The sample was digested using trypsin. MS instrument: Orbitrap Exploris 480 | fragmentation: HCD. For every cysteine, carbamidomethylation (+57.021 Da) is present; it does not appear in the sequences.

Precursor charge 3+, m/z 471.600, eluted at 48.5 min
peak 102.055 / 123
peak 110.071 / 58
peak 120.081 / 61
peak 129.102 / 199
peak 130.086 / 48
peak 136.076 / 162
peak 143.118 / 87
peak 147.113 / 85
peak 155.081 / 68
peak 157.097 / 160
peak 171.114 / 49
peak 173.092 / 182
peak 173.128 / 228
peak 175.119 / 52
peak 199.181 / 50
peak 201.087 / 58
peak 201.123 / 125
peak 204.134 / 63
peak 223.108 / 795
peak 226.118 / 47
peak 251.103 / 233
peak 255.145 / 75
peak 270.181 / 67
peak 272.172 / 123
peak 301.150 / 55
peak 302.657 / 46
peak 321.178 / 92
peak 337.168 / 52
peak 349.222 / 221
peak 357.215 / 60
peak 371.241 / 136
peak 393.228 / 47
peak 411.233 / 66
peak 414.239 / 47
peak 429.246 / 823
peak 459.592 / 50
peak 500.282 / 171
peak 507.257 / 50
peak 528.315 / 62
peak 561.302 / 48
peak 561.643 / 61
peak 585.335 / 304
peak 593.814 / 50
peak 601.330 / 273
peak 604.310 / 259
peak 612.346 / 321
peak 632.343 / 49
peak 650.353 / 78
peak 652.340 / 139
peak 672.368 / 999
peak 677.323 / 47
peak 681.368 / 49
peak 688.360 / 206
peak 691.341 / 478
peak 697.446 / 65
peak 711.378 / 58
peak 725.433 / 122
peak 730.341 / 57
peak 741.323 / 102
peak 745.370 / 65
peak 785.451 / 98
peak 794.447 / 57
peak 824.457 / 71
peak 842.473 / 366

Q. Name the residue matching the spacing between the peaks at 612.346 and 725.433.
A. Spacing 113.087 -> leucine or isoleucine (L/I), residue mass 113.084.

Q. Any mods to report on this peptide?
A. No, nothing to report.

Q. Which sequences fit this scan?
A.
  IIRDNLSTEVPR (0.99)

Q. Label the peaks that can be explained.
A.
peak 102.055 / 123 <imm E>
peak 110.071 / 58 <?>
peak 120.081 / 61 <?>
peak 129.102 / 199 <?>
peak 130.086 / 48 <?>
peak 136.076 / 162 <?>
peak 143.118 / 87 <?>
peak 147.113 / 85 <?>
peak 155.081 / 68 <?>
peak 157.097 / 160 <?>
peak 171.114 / 49 <?>
peak 173.092 / 182 <?>
peak 173.128 / 228 <?>
peak 175.119 / 52 <y1>
peak 199.181 / 50 <a2>
peak 201.087 / 58 <?>
peak 201.123 / 125 <?>
peak 204.134 / 63 <?>
peak 223.108 / 795 <?>
peak 226.118 / 47 <?>
peak 251.103 / 233 <?>
peak 255.145 / 75 <y2-NH3>
peak 270.181 / 67 <?>
peak 272.172 / 123 <y2>
peak 301.150 / 55 <?>
peak 302.657 / 46 <?>
peak 321.178 / 92 <?>
peak 337.168 / 52 <?>
peak 349.222 / 221 <?>
peak 357.215 / 60 <?>
peak 371.241 / 136 <y3>
peak 393.228 / 47 <?>
peak 411.233 / 66 <?>
peak 414.239 / 47 <?>
peak 429.246 / 823 <?>
peak 459.592 / 50 <?>
peak 500.282 / 171 <y4>
peak 507.257 / 50 <?>
peak 528.315 / 62 <?>
peak 561.302 / 48 <?>
peak 561.643 / 61 <?>
peak 585.335 / 304 <?>
peak 593.814 / 50 <y10++>
peak 601.330 / 273 <y5>
peak 604.310 / 259 <?>
peak 612.346 / 321 <b5>
peak 632.343 / 49 <?>
peak 650.353 / 78 <y11++>
peak 652.340 / 139 <?>
peak 672.368 / 999 <?>
peak 677.323 / 47 <?>
peak 681.368 / 49 <?>
peak 688.360 / 206 <y6>
peak 691.341 / 478 <?>
peak 697.446 / 65 <?>
peak 711.378 / 58 <?>
peak 725.433 / 122 <b6>
peak 730.341 / 57 <?>
peak 741.323 / 102 <?>
peak 745.370 / 65 <?>
peak 785.451 / 98 <?>
peak 794.447 / 57 <b7-H2O>
peak 824.457 / 71 <?>
peak 842.473 / 366 <?>
Probably co-isolated: VGISGVPGAGK [z=2] - 147.113 = y1, 157.097 = b2, 204.134 = y2, 270.181 = b3, 357.215 = b4, 429.246 = y5, 528.315 = y6, 585.335 = y7, 672.368 = y8, 785.451 = y9, 842.473 = y10